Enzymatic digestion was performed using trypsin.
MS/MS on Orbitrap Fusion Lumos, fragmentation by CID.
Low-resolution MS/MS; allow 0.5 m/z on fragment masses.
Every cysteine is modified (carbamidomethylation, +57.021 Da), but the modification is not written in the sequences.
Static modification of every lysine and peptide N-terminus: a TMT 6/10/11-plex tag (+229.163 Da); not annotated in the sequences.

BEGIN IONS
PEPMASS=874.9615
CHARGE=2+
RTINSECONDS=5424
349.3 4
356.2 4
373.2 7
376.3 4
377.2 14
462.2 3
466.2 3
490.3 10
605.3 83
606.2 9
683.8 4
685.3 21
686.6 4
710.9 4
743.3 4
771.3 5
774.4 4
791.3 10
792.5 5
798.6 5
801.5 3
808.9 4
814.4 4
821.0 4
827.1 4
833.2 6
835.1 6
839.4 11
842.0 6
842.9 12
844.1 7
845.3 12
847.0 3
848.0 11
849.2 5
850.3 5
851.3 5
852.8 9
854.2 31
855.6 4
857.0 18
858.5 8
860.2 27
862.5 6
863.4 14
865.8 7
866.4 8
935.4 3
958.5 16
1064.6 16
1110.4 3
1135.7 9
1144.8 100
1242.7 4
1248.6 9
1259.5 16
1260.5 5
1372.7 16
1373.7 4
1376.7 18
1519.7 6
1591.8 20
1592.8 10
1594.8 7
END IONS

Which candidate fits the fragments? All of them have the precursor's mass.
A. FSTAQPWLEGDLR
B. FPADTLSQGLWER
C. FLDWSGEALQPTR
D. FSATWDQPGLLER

C fits best. Matched b and y ions: 3 for A, 5 for B, 17 for C and 3 for D.

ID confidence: very strong
Annotation:
| m/z | ion |
|---|---|
| 1144.8 | y(10) |
| 605.3 | b(3) |
| 685.3 | y(6) |
| 1376.7 | b(10) |
| 958.5 | y(9) |
| 1064.6 | b(7) |
| 1259.5 | y(11) |
| 1372.7 | y(12) |
| 377.2 | b(1) |
| 791.3 | b(4) |
| 490.3 | b(2) |
| 1248.6 | b(9) |
| 1135.7 | b(8) |
| 606.2 | b(3) 13C |
| 373.2 | y(3) |
| 850.3 | a(5) |
| 1260.5 | y(11) 13C |
| 349.3 | a(1) |
| 774.4 | b(4)-NH3 |
| 356.2 | y(3)-NH3 |
| 1373.7 | y(12) 13C |
| 814.4 | y(7) |
| 935.4 | b(6) |
| 462.2 | a(2) |